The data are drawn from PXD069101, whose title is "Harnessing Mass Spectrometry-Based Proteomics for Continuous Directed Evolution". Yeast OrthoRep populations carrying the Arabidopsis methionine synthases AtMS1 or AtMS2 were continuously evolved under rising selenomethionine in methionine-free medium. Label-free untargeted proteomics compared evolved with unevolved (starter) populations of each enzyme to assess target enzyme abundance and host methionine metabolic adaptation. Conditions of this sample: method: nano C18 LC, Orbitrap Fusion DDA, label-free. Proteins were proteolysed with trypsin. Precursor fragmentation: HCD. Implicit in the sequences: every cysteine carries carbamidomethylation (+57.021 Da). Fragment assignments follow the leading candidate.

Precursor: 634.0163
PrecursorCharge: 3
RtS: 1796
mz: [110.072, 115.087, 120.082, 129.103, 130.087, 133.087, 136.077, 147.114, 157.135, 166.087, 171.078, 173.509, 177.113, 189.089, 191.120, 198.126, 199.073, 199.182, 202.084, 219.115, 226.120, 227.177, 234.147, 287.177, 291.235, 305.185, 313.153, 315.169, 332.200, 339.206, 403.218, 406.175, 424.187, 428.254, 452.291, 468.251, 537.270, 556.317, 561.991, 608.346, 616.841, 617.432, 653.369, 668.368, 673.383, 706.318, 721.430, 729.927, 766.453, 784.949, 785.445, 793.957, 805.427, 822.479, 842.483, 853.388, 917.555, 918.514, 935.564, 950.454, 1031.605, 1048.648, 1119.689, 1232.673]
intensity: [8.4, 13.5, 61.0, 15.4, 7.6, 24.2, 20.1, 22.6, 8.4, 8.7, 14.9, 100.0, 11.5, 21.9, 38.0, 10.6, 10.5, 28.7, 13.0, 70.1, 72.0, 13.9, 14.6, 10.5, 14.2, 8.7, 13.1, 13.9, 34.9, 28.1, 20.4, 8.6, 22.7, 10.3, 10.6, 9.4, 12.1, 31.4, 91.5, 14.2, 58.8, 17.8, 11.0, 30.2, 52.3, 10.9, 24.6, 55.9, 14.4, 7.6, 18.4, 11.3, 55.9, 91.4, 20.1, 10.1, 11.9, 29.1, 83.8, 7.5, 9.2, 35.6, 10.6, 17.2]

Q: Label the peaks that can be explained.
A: y1 (147.11), y2 (234.15), y3 (305.19), y4 (468.25), y7 (805.43), y7²⁺ (403.22), y8 (918.51), y9 (1031.61), y12²⁺ (673.38), y13²⁺ (729.93), y14²⁺ (793.96), y15²⁺ (842.48), y15³⁺ (561.99), b6 (668.37), b11 (1232.67), b11²⁺ (616.84), y1-H2O (129.10), y1-NH3 (130.09), y3-H2O (287.18), y14-H2O²⁺ (784.95), y14-NH3²⁺ (785.45), b2-H2O (199.07), b4-H2O (424.19), b5-H2O (537.27), a2 (189.09), internal-SPQ (313.15), internal-ISN (315.17), internal-PQL (339.21), internal-LISN (428.25), internal-PQLI (452.29), internal-PQLISN (653.37), immonium H (110.07), immonium Y (136.08)

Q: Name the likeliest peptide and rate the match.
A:
#1 ESPQLISNIIHSLYASK: 0.99